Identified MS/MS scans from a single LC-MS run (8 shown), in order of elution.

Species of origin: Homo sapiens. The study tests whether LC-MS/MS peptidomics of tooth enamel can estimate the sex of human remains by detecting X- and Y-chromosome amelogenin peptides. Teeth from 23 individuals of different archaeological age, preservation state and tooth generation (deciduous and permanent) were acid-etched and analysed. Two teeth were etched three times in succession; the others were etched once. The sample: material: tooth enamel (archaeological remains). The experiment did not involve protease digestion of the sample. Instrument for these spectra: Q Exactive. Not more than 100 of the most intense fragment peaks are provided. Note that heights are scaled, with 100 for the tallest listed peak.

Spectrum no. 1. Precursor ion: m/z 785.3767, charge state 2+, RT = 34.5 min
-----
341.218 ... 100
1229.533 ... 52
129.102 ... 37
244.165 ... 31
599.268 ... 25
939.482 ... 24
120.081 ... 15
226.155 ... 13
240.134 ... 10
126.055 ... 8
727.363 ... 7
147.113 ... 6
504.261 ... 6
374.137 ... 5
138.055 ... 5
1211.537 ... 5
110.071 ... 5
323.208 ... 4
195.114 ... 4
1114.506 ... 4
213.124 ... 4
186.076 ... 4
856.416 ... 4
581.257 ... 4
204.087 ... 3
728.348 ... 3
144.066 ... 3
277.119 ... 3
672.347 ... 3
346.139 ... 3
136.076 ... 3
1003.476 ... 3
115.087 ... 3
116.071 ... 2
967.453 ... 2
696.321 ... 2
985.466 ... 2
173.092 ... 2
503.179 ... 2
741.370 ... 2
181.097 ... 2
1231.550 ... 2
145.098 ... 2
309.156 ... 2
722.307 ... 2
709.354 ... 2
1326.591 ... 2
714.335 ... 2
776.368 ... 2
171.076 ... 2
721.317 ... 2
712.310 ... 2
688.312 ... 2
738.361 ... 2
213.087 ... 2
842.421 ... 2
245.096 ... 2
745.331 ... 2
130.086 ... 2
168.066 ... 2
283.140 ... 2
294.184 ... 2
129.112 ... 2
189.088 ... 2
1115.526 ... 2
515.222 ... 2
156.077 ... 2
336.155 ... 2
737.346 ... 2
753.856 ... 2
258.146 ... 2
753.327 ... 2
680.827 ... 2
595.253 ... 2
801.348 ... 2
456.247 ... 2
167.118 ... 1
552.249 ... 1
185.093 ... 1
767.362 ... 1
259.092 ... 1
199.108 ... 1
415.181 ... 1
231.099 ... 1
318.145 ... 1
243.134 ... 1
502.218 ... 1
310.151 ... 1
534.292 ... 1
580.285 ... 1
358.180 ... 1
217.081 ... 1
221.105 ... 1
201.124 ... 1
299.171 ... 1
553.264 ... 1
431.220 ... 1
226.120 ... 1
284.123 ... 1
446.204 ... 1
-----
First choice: (-17.03)-QDFEKPKEEDPPK
ID confidence: 99%
Identified fragments:
m/z 120.081: imm(F)
m/z 129.102: y1-18
m/z 130.086: y1-17
m/z 147.113: y1
m/z 167.118: internal PP-28
m/z 185.093: internal DP-28
m/z 195.114: internal PP
m/z 213.087: internal DP
m/z 226.155: y2-18
m/z 231.099: internal EE-28
m/z 240.134: internal EK-18
m/z 244.165: y2
m/z 258.146: internal EK
m/z 259.092: internal EE
m/z 277.119: internal FE
m/z 323.208: y3-18
m/z 341.218: y3
m/z 346.139: a3
m/z 374.137: b3
m/z 456.247: y4
m/z 502.218: internal KEED
m/z 503.179: b4
m/z 534.292: y9^2+
m/z 599.268: internal PKEED
m/z 672.347: y11^2+
m/z 696.321: y6-18
m/z 714.335: y6
m/z 776.368: prec-18^2+
m/z 842.421: y7
m/z 856.416: b7
m/z 939.482: y8
m/z 967.453: b8-18
m/z 985.466: b8
m/z 1114.506: b9
m/z 1211.537: b10-18
m/z 1229.533: b10
m/z 1326.591: b11

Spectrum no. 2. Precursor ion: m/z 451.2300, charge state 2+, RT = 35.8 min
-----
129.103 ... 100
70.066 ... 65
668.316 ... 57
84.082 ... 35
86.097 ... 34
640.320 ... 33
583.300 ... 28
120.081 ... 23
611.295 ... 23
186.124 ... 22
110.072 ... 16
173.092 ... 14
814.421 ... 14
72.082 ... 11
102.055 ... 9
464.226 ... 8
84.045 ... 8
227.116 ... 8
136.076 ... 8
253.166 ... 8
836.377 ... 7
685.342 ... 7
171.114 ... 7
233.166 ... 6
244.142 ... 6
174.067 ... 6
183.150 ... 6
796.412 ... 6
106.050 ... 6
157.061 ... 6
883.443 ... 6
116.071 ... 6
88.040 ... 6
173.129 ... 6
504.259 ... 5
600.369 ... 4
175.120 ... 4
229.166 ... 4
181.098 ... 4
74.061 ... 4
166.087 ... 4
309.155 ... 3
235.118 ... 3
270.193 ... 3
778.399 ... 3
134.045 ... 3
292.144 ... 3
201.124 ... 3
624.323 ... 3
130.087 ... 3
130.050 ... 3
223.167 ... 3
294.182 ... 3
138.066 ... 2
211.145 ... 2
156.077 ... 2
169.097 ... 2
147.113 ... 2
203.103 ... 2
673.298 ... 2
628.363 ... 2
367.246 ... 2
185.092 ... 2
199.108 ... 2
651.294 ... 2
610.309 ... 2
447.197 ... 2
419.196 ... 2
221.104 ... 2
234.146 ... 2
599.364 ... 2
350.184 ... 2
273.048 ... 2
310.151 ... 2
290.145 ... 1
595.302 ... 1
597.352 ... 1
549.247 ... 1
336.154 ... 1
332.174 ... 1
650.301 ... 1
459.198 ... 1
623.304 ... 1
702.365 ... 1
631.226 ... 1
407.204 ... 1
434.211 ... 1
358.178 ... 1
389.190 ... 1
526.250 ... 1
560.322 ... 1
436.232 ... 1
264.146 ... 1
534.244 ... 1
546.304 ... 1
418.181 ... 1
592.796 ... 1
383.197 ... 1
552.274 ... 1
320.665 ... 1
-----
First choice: SRYGFGKS
ID confidence: 99%
Identified fragments:
m/z 84.082: imm(K-17)
m/z 88.040: y1-18
m/z 106.050: y1
m/z 120.081: imm(F)
m/z 136.076: imm(Y)
m/z 227.116: b2-17
m/z 234.146: y2
m/z 244.142: b2
m/z 389.190: b3-18
m/z 407.204: b3
m/z 436.232: a4
m/z 447.197: b4-17
m/z 464.226: b4
m/z 583.300: a5
m/z 611.295: b5
m/z 640.320: a6
m/z 650.301: b6-18
m/z 651.294: b6-17
m/z 668.316: b6
m/z 778.399: b7-18
m/z 796.412: b7
m/z 814.421: y7

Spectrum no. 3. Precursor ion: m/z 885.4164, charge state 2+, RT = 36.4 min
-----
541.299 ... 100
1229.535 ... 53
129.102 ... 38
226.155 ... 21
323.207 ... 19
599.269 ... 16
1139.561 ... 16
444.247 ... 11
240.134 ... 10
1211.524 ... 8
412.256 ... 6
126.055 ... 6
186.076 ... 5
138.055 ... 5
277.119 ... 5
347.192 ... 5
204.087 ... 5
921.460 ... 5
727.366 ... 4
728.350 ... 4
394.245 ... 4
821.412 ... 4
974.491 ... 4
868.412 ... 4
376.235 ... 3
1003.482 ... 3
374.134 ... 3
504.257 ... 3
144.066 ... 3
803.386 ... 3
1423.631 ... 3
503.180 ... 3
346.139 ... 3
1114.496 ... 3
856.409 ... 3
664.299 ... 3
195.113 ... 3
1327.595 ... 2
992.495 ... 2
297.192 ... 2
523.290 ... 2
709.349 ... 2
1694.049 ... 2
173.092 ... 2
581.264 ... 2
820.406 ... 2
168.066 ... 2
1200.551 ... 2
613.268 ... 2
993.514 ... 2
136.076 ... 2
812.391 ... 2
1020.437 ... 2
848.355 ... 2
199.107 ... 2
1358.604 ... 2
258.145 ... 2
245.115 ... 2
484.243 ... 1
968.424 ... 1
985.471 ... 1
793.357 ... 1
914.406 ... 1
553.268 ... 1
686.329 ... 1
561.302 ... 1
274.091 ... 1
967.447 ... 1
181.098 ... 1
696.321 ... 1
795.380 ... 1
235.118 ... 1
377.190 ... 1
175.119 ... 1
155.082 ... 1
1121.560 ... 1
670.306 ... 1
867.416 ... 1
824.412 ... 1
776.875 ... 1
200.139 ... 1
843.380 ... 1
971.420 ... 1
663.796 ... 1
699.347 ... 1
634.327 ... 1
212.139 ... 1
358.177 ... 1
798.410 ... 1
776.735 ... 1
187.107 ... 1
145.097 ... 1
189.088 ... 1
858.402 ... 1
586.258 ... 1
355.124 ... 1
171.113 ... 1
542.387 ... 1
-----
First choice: (-17.03)-QDFEKPKEEDPPKAE
ID confidence: 99%
Identified fragments:
m/z 195.113: internal PP
m/z 200.139: internal KA
m/z 226.155: internal KP
m/z 240.134: internal EK-18
m/z 258.145: internal EK
m/z 277.119: internal FE
m/z 297.192: internal PKA
m/z 323.207: internal PPK
m/z 346.139: a3
m/z 347.192: y3
m/z 374.134: b3
m/z 394.245: internal PPKA
m/z 444.247: y4
m/z 484.243: internal PKEE
m/z 503.180: b4
m/z 523.290: y5-18
m/z 541.299: y5
m/z 599.269: internal PKEED
m/z 613.268: b5-18
m/z 634.327: y11^2+
m/z 663.796: b11^2+
m/z 696.321: internal PKEEDP
m/z 803.386: b14-17^2+
m/z 856.409: b7
m/z 914.406: y8
m/z 967.447: b8-18
m/z 968.424: b8-17
m/z 985.471: b8
m/z 1114.496: b9
m/z 1121.560: y10-18
m/z 1139.561: y10
m/z 1211.524: b10-18
m/z 1229.535: b10
m/z 1423.631: b12

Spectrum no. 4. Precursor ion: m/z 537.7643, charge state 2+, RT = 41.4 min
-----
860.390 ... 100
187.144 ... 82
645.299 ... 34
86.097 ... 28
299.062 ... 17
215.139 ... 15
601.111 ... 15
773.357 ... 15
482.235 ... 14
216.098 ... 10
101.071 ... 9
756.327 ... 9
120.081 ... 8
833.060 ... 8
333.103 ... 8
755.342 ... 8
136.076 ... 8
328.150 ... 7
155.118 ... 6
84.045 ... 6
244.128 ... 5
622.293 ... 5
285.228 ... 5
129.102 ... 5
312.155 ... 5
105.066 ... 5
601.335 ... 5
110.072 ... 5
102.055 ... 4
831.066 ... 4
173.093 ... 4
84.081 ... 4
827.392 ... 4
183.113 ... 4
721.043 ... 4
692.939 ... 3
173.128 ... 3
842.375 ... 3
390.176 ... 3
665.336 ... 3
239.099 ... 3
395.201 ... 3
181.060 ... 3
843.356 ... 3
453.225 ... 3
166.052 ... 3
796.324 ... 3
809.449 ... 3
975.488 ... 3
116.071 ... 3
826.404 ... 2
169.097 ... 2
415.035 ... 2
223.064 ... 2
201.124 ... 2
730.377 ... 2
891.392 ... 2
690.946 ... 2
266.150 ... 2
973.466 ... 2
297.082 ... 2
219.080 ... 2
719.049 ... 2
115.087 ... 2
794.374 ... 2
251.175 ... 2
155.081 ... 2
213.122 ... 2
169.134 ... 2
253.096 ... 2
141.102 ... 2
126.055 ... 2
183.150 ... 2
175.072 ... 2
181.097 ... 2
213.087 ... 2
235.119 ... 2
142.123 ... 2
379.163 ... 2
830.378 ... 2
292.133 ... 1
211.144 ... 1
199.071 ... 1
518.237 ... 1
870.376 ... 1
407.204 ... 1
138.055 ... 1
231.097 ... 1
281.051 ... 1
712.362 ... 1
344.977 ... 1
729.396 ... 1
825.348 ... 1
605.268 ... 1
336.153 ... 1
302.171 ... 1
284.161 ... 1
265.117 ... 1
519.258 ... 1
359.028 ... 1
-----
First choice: TLSQYSRYG
ID confidence: 99%
Identified fragments:
m/z 84.045: imm(Q-17)
m/z 86.097: imm(L/I)
m/z 101.071: imm(Q)
m/z 136.076: imm(Y)
m/z 173.128: internal LS-28
m/z 183.113: internal LS-18
m/z 187.144: a2
m/z 201.124: internal LS
m/z 215.139: b2
m/z 216.098: internal SQ
m/z 284.161: b3-18
m/z 302.171: b3
m/z 379.163: internal SQY
m/z 395.201: y3
m/z 407.204: internal YSR
m/z 482.235: y4
m/z 645.299: y5
m/z 755.342: y6-18
m/z 756.327: y6-17
m/z 773.357: y6
m/z 842.375: y7-18
m/z 843.356: y7-17
m/z 860.390: y7
m/z 973.466: y8

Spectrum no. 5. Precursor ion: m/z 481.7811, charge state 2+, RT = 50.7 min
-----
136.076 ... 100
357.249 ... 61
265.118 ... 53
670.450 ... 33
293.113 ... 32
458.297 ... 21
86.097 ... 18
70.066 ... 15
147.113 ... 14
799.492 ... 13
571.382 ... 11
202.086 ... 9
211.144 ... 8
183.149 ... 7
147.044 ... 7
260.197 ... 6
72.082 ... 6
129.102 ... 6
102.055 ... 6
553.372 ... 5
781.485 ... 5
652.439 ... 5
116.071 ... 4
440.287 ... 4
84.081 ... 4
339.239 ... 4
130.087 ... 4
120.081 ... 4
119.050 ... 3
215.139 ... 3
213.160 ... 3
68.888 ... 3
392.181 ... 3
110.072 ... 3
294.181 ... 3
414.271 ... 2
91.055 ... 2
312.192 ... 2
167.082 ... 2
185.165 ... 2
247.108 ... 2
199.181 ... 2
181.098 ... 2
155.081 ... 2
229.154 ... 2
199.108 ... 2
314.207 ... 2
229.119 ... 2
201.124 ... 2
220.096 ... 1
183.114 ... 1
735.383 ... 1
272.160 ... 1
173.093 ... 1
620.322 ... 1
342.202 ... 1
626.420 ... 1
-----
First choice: YEVLTPLK
ID confidence: 99%
Identified fragments:
m/z 70.066: imm(P)
m/z 72.082: imm(V)
m/z 84.081: imm(K-17)
m/z 86.097: imm(L/I)
m/z 102.055: imm(E)
m/z 129.102: y1-18
m/z 130.087: y1-17
m/z 136.076: imm(Y)
m/z 147.113: y1
m/z 181.098: internal TP-18
m/z 183.149: internal PL-28
m/z 185.165: internal VL-28
m/z 199.108: internal TP
m/z 201.124: internal EV-28
m/z 211.144: internal PL
m/z 213.160: internal VL
m/z 215.139: internal LT
m/z 229.119: internal EV
m/z 260.197: y2
m/z 265.118: a2
m/z 293.113: b2
m/z 294.181: internal LTP-18
m/z 312.192: internal LTP
m/z 314.207: internal VLT
m/z 339.239: y3-18
m/z 342.202: internal EVL
m/z 357.249: y3
m/z 392.181: b3
m/z 440.287: y4-18
m/z 458.297: y4
m/z 553.372: y5-18
m/z 571.382: y5
m/z 652.439: y6-18
m/z 670.450: y6
m/z 781.485: y7-18
m/z 799.492: y7

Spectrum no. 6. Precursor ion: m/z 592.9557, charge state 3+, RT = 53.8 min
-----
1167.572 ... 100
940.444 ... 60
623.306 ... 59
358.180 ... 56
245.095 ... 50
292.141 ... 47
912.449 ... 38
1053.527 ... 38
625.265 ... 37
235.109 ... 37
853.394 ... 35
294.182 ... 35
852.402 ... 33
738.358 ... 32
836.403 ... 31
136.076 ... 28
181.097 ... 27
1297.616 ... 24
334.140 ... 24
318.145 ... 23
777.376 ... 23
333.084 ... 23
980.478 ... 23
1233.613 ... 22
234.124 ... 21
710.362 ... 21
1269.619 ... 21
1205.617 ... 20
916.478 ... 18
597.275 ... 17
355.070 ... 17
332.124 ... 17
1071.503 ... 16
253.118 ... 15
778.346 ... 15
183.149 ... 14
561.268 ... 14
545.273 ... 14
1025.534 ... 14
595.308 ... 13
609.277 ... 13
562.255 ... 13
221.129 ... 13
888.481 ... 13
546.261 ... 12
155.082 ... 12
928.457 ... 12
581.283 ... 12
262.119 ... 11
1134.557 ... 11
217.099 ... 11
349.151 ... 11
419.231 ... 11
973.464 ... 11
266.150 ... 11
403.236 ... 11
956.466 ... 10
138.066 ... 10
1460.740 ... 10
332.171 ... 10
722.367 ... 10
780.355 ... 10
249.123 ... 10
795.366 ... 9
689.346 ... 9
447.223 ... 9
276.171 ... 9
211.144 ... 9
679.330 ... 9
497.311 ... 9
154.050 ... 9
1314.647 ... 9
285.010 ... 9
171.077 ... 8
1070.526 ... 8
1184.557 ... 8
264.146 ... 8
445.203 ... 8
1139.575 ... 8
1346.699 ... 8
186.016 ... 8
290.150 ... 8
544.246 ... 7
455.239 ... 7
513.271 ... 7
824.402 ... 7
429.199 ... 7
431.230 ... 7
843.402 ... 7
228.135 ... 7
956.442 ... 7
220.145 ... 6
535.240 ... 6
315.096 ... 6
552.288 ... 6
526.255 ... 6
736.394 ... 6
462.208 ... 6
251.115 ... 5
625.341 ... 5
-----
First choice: M(+15.99)PLPPHPGHPGYINFS
ID confidence: 99%
Identified fragments:
m/z 136.076: imm(Y)
m/z 181.097: b2-64
m/z 217.099: a2
m/z 235.109: y2-18
m/z 245.095: b2
m/z 253.118: y2
m/z 292.141: internal HPG
m/z 294.182: b3-64
m/z 318.145: internal PGY
m/z 332.171: internal PPH
m/z 349.151: y3-18
m/z 358.180: b3
m/z 429.199: internal HPGH
m/z 431.230: internal PGYI
m/z 455.239: b4
m/z 526.255: internal PHPGH
m/z 545.273: internal PGYIN
m/z 552.288: b5
m/z 609.277: internal PGHPGY
m/z 623.306: internal PPHPGH
m/z 689.346: b6
m/z 780.355: y7-17
m/z 836.403: b15^2+
m/z 916.478: b9-64
m/z 973.464: y9-18
m/z 980.478: b9
m/z 1071.503: y10-17
m/z 1134.557: b11
m/z 1233.613: b12-64
m/z 1269.619: a12
m/z 1297.616: b12
m/z 1346.699: b13-64
m/z 1460.740: b14-64

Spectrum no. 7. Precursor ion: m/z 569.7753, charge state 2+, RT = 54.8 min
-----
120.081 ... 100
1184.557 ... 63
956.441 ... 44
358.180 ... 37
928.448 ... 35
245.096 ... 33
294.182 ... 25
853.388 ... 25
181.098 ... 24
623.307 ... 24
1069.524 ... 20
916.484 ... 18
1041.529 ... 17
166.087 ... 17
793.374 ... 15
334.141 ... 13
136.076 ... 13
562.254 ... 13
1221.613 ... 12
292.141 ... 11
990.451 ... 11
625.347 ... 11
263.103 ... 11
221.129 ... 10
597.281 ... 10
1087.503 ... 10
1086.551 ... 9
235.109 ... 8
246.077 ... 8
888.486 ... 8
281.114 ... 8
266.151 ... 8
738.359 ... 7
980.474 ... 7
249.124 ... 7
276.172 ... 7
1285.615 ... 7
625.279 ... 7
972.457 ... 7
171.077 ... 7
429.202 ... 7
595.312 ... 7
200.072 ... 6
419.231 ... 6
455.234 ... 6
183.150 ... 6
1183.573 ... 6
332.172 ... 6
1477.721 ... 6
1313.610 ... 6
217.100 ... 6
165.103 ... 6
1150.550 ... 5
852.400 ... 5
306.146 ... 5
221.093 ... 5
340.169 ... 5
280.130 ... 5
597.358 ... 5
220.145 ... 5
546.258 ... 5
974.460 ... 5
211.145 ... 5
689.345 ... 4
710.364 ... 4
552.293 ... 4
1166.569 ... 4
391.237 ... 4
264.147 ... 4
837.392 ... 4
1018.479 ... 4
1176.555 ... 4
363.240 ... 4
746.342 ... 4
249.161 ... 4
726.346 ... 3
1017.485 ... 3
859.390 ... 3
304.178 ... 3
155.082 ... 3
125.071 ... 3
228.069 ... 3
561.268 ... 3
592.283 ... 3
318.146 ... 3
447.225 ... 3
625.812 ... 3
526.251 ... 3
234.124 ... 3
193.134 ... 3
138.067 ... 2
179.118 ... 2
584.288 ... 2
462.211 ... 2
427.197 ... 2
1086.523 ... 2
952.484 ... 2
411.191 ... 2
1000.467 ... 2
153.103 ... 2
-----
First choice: HPGHPGYINF
ID confidence: 99%
Identified fragments:
m/z 120.081: imm(F)
m/z 136.076: imm(Y)
m/z 166.087: y1
m/z 263.103: y2-17
m/z 264.147: a3
m/z 280.130: y2
m/z 292.141: b3
m/z 318.146: internal PGY
m/z 411.191: b4-18
m/z 429.202: b4
m/z 526.251: b5
m/z 561.268: prec-17^2+
m/z 746.342: b7
m/z 956.441: b9-17

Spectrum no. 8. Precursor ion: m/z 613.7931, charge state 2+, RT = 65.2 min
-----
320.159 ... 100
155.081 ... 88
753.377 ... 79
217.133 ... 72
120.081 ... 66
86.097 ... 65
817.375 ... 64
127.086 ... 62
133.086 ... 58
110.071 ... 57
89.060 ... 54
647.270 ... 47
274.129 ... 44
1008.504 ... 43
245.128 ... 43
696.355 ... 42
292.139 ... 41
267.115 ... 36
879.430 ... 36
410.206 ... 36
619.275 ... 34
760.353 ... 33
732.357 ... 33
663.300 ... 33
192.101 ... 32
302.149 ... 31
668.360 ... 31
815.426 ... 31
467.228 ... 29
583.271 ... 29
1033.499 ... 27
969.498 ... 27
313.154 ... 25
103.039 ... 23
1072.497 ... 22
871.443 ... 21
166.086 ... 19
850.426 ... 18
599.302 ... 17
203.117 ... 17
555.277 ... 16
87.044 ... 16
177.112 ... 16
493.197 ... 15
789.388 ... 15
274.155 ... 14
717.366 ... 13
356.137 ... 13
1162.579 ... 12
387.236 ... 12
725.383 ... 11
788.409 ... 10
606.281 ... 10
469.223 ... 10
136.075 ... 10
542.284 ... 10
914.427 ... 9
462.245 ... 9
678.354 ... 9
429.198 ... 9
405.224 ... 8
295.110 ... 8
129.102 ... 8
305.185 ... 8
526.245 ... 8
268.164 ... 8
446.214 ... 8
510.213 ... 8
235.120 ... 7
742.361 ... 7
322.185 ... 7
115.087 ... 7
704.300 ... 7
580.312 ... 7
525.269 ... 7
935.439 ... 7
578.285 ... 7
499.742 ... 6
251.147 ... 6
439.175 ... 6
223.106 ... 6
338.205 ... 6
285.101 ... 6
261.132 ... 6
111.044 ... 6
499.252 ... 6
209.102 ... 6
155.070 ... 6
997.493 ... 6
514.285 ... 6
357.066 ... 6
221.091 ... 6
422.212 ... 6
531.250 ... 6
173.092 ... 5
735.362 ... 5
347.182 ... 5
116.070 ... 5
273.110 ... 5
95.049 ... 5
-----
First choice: GPHM(+15.99)AHLGPFF
ID confidence: 99%
Identified fragments:
m/z 86.097: imm(L/I)
m/z 110.071: imm(H)
m/z 120.081: imm(F)
m/z 127.086: a2
m/z 155.081: b2
m/z 166.086: y1
m/z 268.164: internal LGP
m/z 274.129: b3-18
m/z 292.139: b3
m/z 302.149: internal GPF
m/z 313.154: y2
m/z 322.185: internal AHL
m/z 356.137: internal HM(+15.99)A
m/z 405.224: internal HLGP
m/z 410.206: y3
m/z 439.175: b4
m/z 446.214: b5-64
m/z 467.228: y4
m/z 469.223: internal M(+15.99)AHL
m/z 493.197: internal HM(+15.99)AH
m/z 510.213: b5
m/z 531.250: b10^2+
m/z 580.312: y5
m/z 583.271: b6-64
m/z 619.275: a6
m/z 647.270: b6
m/z 696.355: b7-64
m/z 717.366: y6
m/z 732.357: a7
m/z 753.377: b8-64
m/z 760.353: b7
m/z 788.409: y7
m/z 817.375: b8
m/z 850.426: b9-64
m/z 871.443: y8-64
m/z 914.427: b9
m/z 935.439: y8
m/z 997.493: b10-64
m/z 1008.504: y9-64
m/z 1072.497: y9